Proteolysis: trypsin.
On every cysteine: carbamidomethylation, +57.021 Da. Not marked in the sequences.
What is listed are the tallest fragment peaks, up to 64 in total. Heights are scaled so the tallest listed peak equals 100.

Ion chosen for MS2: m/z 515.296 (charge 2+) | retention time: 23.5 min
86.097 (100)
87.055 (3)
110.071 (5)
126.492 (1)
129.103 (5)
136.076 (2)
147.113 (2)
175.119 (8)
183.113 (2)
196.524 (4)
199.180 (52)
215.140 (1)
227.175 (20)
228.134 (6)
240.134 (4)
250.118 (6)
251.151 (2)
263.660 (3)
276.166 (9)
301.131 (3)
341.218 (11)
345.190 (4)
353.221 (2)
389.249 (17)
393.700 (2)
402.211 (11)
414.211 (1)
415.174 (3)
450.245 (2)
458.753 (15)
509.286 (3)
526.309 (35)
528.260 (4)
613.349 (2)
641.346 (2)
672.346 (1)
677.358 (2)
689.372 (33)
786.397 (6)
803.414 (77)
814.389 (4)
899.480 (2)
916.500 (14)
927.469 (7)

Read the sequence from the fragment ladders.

Precursor m/z 515.296 at 2+ works out to 1028.577 Da neutral mass.

From a start of water plus a proton (19.018), the y ions read from the C-terminal end:
y1 175.119: +156.101 = R
y2 276.166: +101.047 = T
y3 389.249: +113.083 = L/I
y4 526.309: +137.060 = H
y5 689.372: +163.063 = Y
y6 803.414: +114.042 = N
y7 916.500: +113.086 = L/I
Step from the last y ion to MH+: 113.08 = L/I

Series: b; read from: N-terminus; start: a proton (1.007):
b2 227.175: +226.168 = possibly L/I + L/I
b3 341.218: +114.043 = N
b5 641.346: +300.128 = a gap consistent with H + Y, or N + W
Step from the last b ion to MH+ less water: 370.23 = a gap, left open

The sequence assigned to this spectrum is ILNYHLTR, and its computed mass is 1028.577 Da. These steps cannot tell L from I.

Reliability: confident
Fragment ions: imm L/I at 86.097 | imm N at 87.055 | imm H at 110.071 | imm Y at 136.076 | y1 at 175.119 | a2 at 199.180 | int(LT) at 215.140 | b2 at 227.175 | int(LN) at 228.134 | int(HL) at 251.151 | y4^2 at 263.660 | y2 at 276.166 | int(YH) at 301.131 | b3 at 341.218 | y5^2 at 345.190 | y3 at 389.249 | y6-NH3^2 at 393.700 | y6^2 at 402.211 | int(YHL) at 414.211 | int(NYH) at 415.174 | y7-NH3^2 at 450.245 | y7^2 at 458.753 | y4-NH3 at 509.286 | y4 at 526.309 | int(LNYH) at 528.260 | a5 at 613.349 | b5 at 641.346 | y5-NH3 at 672.346 | y5 at 689.372 | y6 at 803.414 | y7-NH3 at 899.480 | y7 at 916.500